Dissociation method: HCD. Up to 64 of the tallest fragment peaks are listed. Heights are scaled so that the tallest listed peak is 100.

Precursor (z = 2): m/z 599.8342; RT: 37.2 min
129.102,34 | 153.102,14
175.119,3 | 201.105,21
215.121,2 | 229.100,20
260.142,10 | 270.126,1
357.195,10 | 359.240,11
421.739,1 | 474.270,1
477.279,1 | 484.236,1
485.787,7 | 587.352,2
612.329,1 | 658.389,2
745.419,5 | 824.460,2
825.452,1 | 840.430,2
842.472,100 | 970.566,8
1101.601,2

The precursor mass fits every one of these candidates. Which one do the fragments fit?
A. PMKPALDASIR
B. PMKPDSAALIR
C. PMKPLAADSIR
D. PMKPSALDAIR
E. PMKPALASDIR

PMKPSALDAIR, candidate D. Per candidate, the matched b and y ions number 9 for A, 9 for B, 9 for C, 14 for D and 9 for E.

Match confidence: 99%
Fragment ions:
y1 175.119
a2 201.105
b2 229.100
int(MK) 260.142
b3 357.195
y3 359.240
y8++ 421.739
y4 474.270
y9-NH3++ 477.279
int(PSALD) 484.236
y9++ 485.787
y5 587.352
y6 658.389
y7 745.419
y8-H2O 824.460
y8-NH3 825.452
b8 840.430
y8 842.472
y9 970.566
y10 1101.601